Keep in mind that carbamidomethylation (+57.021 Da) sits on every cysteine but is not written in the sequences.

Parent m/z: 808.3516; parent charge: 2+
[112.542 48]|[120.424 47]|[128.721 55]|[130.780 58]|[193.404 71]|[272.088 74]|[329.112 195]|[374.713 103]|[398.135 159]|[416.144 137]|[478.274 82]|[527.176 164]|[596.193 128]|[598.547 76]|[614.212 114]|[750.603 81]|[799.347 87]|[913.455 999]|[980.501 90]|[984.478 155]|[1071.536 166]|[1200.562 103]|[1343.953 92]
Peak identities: [(272.088, "b2"), (329.112, "b3"), (398.135, "b4-H2O"), (416.144, "b4"), (527.176, "b5-H2O"), (614.212, "b6-H2O"), (799.347, "precursor-H2O²⁺"), (913.455, "y8"), (984.478, "y9"), (1071.536, "y10"), (1200.562, "y11")]
Proposed peptide: [Formyl]-NEGSESAPEGQAQQR
Assignment confidence: toss-up, 40%
Measured neutral mass: 1614.689 Da

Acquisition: Source organism: Homo sapiens. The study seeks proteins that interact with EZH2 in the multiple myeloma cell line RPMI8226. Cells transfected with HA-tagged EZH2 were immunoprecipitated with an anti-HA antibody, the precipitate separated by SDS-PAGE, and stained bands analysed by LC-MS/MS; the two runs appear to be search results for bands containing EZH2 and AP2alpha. Experimental condition: strain: RPMI8226; material: myeloma cell line immunoprecipitate; genotype: transfected with HA-EZH2 plasmid; treatment: anti-HA immunoprecipitation (bait HA-EZH2); extract: anti-HA immunoprecipitate, SDS-PAGE gel band, trypsin digest. The protease used was trypsin. Instrument used: LTQ Orbitrap. Fragmentation used: HCD.